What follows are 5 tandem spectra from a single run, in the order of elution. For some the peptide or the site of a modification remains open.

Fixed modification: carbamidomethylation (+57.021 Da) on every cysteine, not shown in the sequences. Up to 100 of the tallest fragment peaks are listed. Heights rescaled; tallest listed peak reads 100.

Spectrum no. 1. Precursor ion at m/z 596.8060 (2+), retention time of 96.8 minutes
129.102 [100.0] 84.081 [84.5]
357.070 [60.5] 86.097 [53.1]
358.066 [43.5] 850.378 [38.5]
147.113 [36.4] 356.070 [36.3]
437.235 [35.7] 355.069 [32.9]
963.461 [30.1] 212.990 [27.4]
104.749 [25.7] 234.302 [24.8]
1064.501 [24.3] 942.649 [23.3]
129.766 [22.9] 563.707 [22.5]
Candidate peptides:
#1 KTITDDDVSAK (90%)
Modifications: none | Precursor mass error: -0.7 ppm | Cleavages seen: 4 of 10 | Species: Stylophora pistillata | Residues whose order the peaks leave open: T4-A10
Fragment assignments: [(147.113, "y(1)"), (850.378, "y(8)"), (963.461, "y(9)"), (1064.501, "y(10)"), (129.102, "y(1)-H2O"), (84.081, "immonium K-NH3"), (86.097, "immonium L/I")]

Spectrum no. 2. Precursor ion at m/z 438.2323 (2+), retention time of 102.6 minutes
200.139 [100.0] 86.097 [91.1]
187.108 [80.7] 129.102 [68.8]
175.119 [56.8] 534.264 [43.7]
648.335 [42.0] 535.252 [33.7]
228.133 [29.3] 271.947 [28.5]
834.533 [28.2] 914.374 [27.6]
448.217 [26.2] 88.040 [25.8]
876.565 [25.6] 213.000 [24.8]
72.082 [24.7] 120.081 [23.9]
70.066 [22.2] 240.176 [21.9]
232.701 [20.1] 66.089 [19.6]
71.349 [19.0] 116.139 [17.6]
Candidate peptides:
#1 NLLSSAN(deam)R (98%)
Modifications: deamidation on N7 | Precursor mass error: -0.9 ppm | Cleavages seen: 4 of 7 | Species: Stylophora pistillata | Residues whose order the peaks leave open: N1-L2, S5-N7
Fragment assignments: [(175.119, "y(1)"), (448.217, "y(4)"), (535.252, "y(5)"), (648.335, "y(6)"), (228.133, "b(2)"), (200.139, "a(2)"), (86.097, "immonium L/I")]

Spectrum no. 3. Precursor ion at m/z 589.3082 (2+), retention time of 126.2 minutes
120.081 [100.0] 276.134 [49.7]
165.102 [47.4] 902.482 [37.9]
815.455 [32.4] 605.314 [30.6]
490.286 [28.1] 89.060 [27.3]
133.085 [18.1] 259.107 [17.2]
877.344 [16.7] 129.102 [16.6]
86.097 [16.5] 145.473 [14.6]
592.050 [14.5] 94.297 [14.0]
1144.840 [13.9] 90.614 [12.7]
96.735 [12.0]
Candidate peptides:
#1 FQSPIN(deam)IETK (90%)
Modifications: deamidation on N6 | Precursor mass error: -0.7 ppm | Cleavages seen: 4 of 9 | Species: Stylophora pistillata | Residues whose order the peaks leave open: F1-Q2, P4-I5, I7-K10
Fragment assignments: [(490.286, "y(4)"), (605.314, "y(5)"), (815.455, "y(7)"), (902.482, "y(8)"), (276.134, "b(2)"), (129.102, "y(1)-H2O"), (259.107, "b(2)-NH3"), (86.097, "immonium L/I"), (120.081, "immonium F")]

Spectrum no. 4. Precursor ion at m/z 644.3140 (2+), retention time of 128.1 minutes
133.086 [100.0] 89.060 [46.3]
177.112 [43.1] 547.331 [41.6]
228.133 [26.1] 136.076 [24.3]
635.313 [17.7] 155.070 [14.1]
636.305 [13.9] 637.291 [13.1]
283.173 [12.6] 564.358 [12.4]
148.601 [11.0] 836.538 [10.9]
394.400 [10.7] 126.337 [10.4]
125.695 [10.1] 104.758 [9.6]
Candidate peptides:
#1 LNYLM(ox)PYNNK selected as M+2 (35%)
Fragment assignments: [(635.313, "y(5)"), (228.133, "b(2)"), (136.076, "immonium Y")]

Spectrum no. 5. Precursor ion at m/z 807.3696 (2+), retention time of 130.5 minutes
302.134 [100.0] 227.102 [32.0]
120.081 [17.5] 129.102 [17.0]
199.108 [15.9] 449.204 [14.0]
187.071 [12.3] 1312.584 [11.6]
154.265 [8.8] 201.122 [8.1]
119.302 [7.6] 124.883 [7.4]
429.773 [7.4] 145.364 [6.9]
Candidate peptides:
#1 GVVTDDDKYTAFPEG (60%)
Fragment assignments: [(302.134, "y(3)"), (449.204, "y(4)"), (1312.584, "b(12)"), (187.071, "y(2)-H2O"), (129.102, "a(2)"), (199.108, "int. PE-CO"), (201.122, "int. VT"), (227.102, "int. PE"), (120.081, "immonium F")]

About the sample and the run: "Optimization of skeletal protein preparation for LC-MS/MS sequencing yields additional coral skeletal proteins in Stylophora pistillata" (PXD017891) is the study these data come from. Sample: Stylophora pistillata. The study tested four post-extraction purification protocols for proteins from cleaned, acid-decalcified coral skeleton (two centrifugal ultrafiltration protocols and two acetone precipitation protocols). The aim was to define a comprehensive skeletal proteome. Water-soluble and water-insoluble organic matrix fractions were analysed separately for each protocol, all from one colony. Oxidatively cleaned skeleton powder decalcified in 0.5 M acetic acid, lyophilized, then desalted on 3 kDa filters or precipitated with acetone; soluble and insoluble fractions separated; S-trap trypsin digestion; nanoAcquity C18 nanoLC, Orbitrap Fusion Lumos DDA with HCD. Sample details: material: skeleton organic matrix; extract: water-insoluble organic matrix (ISOM). The proteins were cleaved with trypsin. Source instrument: Orbitrap Fusion Lumos.